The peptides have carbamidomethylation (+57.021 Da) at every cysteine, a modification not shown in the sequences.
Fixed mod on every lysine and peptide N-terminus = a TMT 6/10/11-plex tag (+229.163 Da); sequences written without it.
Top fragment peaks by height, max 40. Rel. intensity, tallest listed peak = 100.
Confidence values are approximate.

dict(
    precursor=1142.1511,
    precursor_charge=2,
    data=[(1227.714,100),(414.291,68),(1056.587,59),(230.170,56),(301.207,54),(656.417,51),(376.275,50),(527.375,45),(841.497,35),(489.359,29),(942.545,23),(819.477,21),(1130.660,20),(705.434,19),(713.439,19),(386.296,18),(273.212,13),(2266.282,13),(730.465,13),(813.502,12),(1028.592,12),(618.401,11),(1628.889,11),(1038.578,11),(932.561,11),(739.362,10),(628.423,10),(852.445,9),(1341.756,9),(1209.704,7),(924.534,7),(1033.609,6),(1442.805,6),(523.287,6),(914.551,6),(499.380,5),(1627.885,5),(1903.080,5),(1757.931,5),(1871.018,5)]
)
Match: AILEGQTNPPTLNSEIK
ID confidence: firm, 99%
Formula: C95[13C]8H173N23[15N]2O32; Calculated mass: 2282.2888 Da; Mass error: -0.5 ppm; Intensity explained: 92%; Bond coverage: 16 of 16; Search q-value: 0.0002
Marked peaks: y9 = 1227.714 | b2 = 414.291 | b8 = 1056.587 | tag ion = 230.170 | b1 = 301.207 | b4 = 656.417 | y1 = 376.275 | b3 = 527.375 | b6 = 841.497 | y2 = 489.359 | b7 = 942.545 | y5 = 819.477 | y8 = 1130.660 | y4 = 705.434 | b5 = 713.439 | a2 = 386.296 | a1 = 273.212 | a6 = 813.502 | a8 = 1028.592 | y3 = 618.401 | b8-H2O = 1038.578 | y6 = 932.561 | a4 = 628.423 | y10 = 1341.756 | y9-H2O = 1209.704 | b7-H2O = 924.534 | y7 = 1033.609 | y11 = 1442.805 | internal-PPTLN = 523.287 | y6-H2O = 914.551 | a3 = 499.380 | y13 = 1627.885

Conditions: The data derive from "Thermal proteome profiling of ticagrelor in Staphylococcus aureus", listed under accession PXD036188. Source organism: Staphylococcus aureus. Recorded for this sample: tmt mix: ticagrelor doses and temperatures (2D thermal proteome profiling). The proteins were cleaved with trypsin. Instrument | Q Exactive.